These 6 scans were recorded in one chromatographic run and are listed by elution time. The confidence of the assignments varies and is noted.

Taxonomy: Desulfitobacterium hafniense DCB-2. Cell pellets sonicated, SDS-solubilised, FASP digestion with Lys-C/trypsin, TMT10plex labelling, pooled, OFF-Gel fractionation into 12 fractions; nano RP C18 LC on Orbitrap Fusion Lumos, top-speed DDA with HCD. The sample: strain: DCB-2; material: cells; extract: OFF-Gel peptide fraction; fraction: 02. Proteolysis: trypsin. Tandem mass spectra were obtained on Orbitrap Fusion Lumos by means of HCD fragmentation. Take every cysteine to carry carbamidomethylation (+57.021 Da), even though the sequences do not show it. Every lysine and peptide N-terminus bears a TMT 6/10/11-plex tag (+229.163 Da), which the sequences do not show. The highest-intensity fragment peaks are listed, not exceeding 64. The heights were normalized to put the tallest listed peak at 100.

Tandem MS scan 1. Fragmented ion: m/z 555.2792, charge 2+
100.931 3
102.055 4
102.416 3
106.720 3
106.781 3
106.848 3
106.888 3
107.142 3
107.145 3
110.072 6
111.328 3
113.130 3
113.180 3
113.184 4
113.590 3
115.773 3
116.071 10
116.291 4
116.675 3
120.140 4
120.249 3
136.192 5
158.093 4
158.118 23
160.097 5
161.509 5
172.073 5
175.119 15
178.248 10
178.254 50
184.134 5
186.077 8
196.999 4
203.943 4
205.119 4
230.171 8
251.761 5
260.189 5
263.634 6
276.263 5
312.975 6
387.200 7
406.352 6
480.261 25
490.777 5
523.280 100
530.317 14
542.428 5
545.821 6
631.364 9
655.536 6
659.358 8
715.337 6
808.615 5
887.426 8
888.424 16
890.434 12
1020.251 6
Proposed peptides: unknown
Observed mass: 1108.544 Da

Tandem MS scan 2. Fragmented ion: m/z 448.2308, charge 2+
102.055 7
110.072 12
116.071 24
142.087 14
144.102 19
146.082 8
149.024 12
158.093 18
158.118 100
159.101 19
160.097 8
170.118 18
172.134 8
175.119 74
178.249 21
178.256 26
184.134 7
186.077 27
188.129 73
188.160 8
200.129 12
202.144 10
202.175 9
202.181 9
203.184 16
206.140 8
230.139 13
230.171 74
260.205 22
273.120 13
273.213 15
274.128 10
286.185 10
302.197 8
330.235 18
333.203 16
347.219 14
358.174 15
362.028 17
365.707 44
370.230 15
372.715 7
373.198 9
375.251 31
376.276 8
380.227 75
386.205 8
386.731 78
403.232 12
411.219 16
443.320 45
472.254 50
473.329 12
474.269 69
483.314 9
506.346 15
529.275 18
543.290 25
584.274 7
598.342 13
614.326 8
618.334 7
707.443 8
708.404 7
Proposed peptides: unknown
Observed mass: 894.447 Da

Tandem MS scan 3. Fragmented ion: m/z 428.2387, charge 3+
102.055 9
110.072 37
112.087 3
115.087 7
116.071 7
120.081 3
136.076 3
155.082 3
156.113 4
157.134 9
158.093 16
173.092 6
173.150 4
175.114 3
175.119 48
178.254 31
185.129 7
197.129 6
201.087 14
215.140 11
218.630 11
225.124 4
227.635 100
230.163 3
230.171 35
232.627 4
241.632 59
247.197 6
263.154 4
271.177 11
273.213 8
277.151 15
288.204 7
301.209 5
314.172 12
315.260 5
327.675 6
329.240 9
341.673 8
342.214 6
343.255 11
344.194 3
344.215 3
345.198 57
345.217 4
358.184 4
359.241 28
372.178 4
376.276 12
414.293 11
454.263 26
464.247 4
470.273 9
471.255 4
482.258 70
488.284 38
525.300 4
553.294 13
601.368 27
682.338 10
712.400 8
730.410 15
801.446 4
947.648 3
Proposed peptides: unassigned
Observed mass: 1281.694 Da

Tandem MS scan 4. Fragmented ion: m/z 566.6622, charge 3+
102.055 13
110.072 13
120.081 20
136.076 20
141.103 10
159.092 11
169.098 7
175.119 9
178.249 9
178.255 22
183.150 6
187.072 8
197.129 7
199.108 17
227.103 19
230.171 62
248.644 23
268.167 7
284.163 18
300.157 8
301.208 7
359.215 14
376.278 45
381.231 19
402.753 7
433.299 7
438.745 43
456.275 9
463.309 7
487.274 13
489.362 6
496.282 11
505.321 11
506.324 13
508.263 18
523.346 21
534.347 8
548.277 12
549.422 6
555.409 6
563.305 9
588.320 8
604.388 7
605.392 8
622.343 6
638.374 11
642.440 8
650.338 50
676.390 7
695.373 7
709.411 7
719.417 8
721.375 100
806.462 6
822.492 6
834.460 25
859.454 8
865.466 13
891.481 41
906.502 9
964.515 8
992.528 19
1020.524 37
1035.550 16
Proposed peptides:
1. RFIDDLADFK | 95%
Source protein: Mycofactocin maturase MftC (Dhaf_3352, B8G2M0) | Observed mass: 1696.965 Da
Matched peaks:
102.055 13 ?
110.072 13 ?
120.081 20 immonium F
136.076 20 ?
141.103 10 ?
159.092 11 ?
169.098 7 ?
175.119 9 ?
178.249 9 ?
178.255 22 ?
183.150 6 ?
187.072 8 ?
197.129 7 ?
199.108 17 ?
227.103 19 ?
230.171 62 intact tag
248.644 23 ?
268.167 7 ?
284.163 18 ?
300.157 8 int DLA
301.208 7 ?
359.215 14 ?
376.278 45 y1
381.231 19 b4(2+)
402.753 7 ?
433.299 7 ?
438.745 43 b5(2+)
456.275 9 ?
463.309 7 ?
487.274 13 ?
489.362 6 ?
496.282 11 ?
505.321 11 ?
506.324 13 y2-NH3
508.263 18 ?
523.346 21 y2
534.347 8 ?
548.277 12 ?
549.422 6 ?
555.409 6 ?
563.305 9 ?
588.320 8 b8(2+)
604.388 7 ?
605.392 8 ?
622.343 6 ?
638.374 11 y3
642.440 8 ?
650.338 50 ?
676.390 7 ?
695.373 7 ?
709.411 7 y4
719.417 8 ?
721.375 100 ?
806.462 6 ?
822.492 6 y5
834.460 25 ?
859.454 8 b5-NH3
865.466 13 ?
891.481 41 ?
906.502 9 ?
964.515 8 ?
992.528 19 ?
1020.524 37 ?
1035.550 16 ?

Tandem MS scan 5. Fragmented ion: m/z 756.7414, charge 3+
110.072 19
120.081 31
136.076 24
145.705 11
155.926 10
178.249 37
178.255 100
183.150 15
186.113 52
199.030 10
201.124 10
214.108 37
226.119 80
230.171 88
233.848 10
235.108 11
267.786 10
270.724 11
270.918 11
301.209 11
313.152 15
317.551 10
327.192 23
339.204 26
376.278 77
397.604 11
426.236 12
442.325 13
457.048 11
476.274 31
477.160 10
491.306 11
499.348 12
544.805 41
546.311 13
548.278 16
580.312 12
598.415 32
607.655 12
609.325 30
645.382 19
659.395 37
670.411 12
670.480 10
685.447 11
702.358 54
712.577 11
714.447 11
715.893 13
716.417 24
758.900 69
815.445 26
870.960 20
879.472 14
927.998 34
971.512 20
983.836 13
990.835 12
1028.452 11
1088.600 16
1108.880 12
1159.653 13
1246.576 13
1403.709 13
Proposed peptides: no reliable match
Observed mass: 2267.202 Da

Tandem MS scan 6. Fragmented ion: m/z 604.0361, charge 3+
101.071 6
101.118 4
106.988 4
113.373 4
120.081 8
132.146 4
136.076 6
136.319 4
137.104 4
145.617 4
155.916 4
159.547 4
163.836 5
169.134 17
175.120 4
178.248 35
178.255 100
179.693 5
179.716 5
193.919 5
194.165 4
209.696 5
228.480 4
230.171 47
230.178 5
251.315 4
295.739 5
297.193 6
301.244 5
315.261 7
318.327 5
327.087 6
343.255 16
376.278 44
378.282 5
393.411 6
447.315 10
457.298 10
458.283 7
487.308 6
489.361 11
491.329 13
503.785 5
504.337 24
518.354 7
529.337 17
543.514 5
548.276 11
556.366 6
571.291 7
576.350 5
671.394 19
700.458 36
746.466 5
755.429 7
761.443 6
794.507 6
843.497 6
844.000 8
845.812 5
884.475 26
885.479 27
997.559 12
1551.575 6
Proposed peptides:
1. LWPEELIPVQK | 98%
Source protein: Catalase (Dhaf_1646, B8FPG7) | Observed mass: 1809.086 Da
Matched peaks:
101.071 6 immonium Q
101.118 4 ?
106.988 4 ?
113.373 4 ?
120.081 8 ?
132.146 4 ?
136.076 6 ?
136.319 4 ?
137.104 4 ?
145.617 4 ?
155.916 4 ?
159.547 4 ?
163.836 5 ?
169.134 17 ?
175.120 4 ?
178.248 35 ?
178.255 100 ?
179.693 5 ?
179.716 5 ?
193.919 5 ?
194.165 4 ?
209.696 5 ?
228.480 4 ?
230.171 47 intact tag
230.178 5 ?
251.315 4 ?
295.739 5 ?
297.193 6 ?
301.244 5 ?
315.261 7 a1
318.327 5 ?
327.087 6 ?
343.255 16 b1
376.278 44 y1
378.282 5 ?
393.411 6 ?
447.315 10 ?
457.298 10 ?
458.283 7 ?
487.308 6 y2-NH3
489.361 11 ?
491.329 13 ?
503.785 5 ?
504.337 24 y2
518.354 7 ?
529.337 17 b2
543.514 5 ?
548.276 11 ?
556.366 6 ?
571.291 7 ?
576.350 5 ?
671.394 19 ?
700.458 36 y4
746.466 5 ?
755.429 7 b4
761.443 6 ?
794.507 6 ?
843.497 6 ?
844.000 8 ?
845.812 5 ?
884.475 26 b5
885.479 27 b5 M+1
997.559 12 b6
1551.575 6 ?